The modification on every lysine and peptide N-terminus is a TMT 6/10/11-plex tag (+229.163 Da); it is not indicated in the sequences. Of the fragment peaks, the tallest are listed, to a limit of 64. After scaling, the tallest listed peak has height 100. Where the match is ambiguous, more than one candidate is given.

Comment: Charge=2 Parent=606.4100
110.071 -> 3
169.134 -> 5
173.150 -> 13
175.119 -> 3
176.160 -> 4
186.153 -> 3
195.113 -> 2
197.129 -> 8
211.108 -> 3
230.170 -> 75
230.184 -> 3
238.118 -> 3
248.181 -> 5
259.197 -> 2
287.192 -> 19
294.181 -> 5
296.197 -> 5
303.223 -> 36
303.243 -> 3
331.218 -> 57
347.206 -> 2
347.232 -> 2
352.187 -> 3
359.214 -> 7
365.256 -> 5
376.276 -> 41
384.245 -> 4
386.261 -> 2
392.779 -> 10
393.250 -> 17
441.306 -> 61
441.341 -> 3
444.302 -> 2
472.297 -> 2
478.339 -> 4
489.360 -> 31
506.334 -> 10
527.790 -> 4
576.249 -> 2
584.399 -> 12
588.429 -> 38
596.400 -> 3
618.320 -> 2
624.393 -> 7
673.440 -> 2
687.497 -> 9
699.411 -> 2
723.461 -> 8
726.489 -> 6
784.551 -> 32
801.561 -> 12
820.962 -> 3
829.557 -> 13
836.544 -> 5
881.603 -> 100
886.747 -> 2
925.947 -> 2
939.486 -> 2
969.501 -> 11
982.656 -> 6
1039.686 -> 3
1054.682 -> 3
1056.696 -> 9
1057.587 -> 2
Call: TPPVVIK
Confidence in the match: 99%
Modified residues: only the fixed ones
Calculated mass: 1210.8055 Da
Intensity explained: 74%
Bond coverage: 6 of 6
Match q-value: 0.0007
Source protein: Synapse-associated protein 1 (SYAP1, A0A8C0SKE8)
Species: Canis lupus
Residues whose order the peaks leave open: none
Annotated peaks:
110.071 -> 3 n/a
169.134 -> 5 internal PV-CO
173.150 -> 13 n/a
175.119 -> 3 n/a
176.160 -> 4 n/a
186.153 -> 3 n/a
195.113 -> 2 internal PP
197.129 -> 8 internal PV
211.108 -> 3 n/a
230.170 -> 75 whole tag
230.184 -> 3 n/a
238.118 -> 3 n/a
248.181 -> 5 n/a
259.197 -> 2 n/a
287.192 -> 19 n/a
294.181 -> 5 internal PPV
296.197 -> 5 internal PVV
303.223 -> 36 a1+
303.243 -> 3 n/a
331.218 -> 57 b1+
347.206 -> 2 n/a
347.232 -> 2 n/a
352.187 -> 3 n/a
359.214 -> 7 n/a
365.256 -> 5 n/a
376.276 -> 41 y1+
384.245 -> 4 n/a
386.261 -> 2 n/a
392.779 -> 10 y5++
393.250 -> 17 internal PPVV
441.306 -> 61 y6++
441.341 -> 3 n/a
444.302 -> 2 n/a
472.297 -> 2 n/a
478.339 -> 4 n/a
489.360 -> 31 y2+
506.334 -> 10 internal PPVVI
527.790 -> 4 n/a
576.249 -> 2 n/a
584.399 -> 12 n/a
588.429 -> 38 y3+
596.400 -> 3 a4+
618.320 -> 2 n/a
624.393 -> 7 b4+
673.440 -> 2 n/a
687.497 -> 9 y4+
699.411 -> 2 n/a
723.461 -> 8 b5+
726.489 -> 6 n/a
784.551 -> 32 y5+
801.561 -> 12 n/a
820.962 -> 3 n/a
829.557 -> 13 n/a
836.544 -> 5 b6+
881.603 -> 100 y6+
886.747 -> 2 n/a
925.947 -> 2 n/a
939.486 -> 2 n/a
969.501 -> 11 n/a
982.656 -> 6 n/a
1039.686 -> 3 n/a
1054.682 -> 3 n/a
1056.696 -> 9 n/a
1057.587 -> 2 n/a

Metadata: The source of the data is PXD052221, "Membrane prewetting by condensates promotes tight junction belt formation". The sample was obtained from Canis lupus familiaris. The sample: strain: MDCK-II. Peptides were generated by digestion with trypsin. The mass spectrometer used for acquisition was Orbitrap Fusion Lumos.